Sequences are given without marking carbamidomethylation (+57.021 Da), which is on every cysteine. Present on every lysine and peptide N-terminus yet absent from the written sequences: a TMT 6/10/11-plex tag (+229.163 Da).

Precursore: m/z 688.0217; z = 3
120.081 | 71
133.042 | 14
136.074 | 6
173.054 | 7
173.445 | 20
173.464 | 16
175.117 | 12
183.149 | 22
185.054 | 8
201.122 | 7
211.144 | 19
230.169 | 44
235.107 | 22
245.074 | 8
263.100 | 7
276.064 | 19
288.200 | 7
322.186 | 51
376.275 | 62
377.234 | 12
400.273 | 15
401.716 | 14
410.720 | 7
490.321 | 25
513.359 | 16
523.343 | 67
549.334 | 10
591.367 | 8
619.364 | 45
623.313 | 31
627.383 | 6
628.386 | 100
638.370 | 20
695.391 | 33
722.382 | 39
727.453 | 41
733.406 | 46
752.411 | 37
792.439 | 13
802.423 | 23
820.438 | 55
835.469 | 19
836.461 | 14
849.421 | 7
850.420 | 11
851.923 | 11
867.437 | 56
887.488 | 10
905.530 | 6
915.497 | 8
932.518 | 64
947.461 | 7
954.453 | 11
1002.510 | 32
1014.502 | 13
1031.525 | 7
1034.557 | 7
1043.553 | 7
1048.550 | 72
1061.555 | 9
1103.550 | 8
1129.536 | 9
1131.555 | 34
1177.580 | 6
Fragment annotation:
376.275	y1
523.343	y2
638.370	y3
695.391	y4
752.411	y5
867.437	y6
1014.502	y7
1129.536	y8
377.234	b1
490.321	b2
619.364	b3
733.406	b4
820.438	b5
1048.550	b7
849.421	y6-H2O
850.420	y6-NH3
802.423	b5-H2O
1031.525	b7-NH3
591.367	a3
792.439	a5
173.054	N[Deamidated]G internal
201.122	SL internal
235.107	DF-CO internal
263.100	DF internal
120.081	imm. F
230.169	intact tag
Putative IDs:
#1 FLENSLDFN[Deamidated]GGDFK	very high, 99%
Modified residues: deamidation on N9
Formula: C89[13C]8H142N18[15N]2O29
Calculated monoisotopic mass: 2061.0461 Da
Precursor error: -1.4 ppm
Matched intensity: 51%
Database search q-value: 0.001
Neutral mass: 2061.043 Da

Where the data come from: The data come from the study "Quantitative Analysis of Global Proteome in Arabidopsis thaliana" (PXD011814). The material is from Arabidopsis thaliana. Experimental condition: material: seedling. Peptides were generated by digestion with trypsin. Instrument and fragmentation method: Q Exactive, HCD.